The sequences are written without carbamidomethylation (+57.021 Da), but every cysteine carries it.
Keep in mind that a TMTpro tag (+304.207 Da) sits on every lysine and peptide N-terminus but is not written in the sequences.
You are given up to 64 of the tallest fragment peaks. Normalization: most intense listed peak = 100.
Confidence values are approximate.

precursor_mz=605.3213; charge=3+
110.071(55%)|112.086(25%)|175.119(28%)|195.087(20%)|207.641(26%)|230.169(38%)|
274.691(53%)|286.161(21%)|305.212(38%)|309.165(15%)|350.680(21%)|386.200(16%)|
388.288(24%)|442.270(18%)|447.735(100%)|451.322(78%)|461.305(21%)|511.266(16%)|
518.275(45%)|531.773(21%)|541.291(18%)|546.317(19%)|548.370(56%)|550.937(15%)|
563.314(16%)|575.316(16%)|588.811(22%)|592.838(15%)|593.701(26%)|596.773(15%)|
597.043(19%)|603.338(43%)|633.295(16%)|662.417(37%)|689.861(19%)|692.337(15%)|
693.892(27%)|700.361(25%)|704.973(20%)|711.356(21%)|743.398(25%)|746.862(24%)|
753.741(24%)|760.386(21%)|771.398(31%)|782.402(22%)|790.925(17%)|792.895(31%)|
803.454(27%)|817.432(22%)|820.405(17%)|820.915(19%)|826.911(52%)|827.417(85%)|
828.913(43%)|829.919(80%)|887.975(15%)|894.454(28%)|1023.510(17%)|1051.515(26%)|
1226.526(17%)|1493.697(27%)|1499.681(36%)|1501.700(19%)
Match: RGSSSDEEGGPK - firm
Mods: only the fixed ones
Chemical formula: C62[13C]14H126N18[15N]4O28
Monoisotopic mass: 1812.9463 Da
Mass error: -2.3 ppm
Intensity explained: 24%
Bonds covered: 6 of 11
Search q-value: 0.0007
Taxon: Homo sapiens
Precursor neutral mass: 1812.942 Da
Order taken from the database: R1-S5
Fragment assignments:
112.086	immonium R-NH3
274.691	y2++
447.735	b6++
451.322	y1+
518.275	y7++
548.370	y2+
596.773	b9-NH3++
662.417	y4+
894.454	b6+
1023.510	b7+

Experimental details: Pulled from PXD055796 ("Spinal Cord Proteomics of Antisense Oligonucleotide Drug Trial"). Species: Homo sapiens. Sample details: run type: fraction series; material: spinal cord tissue; extract: high-pH reversed-phase peptide fraction; fraction: 54. The digestion used trypsin. The instrument in this experiment was Orbitrap Astral; ions were fragmented by HCD.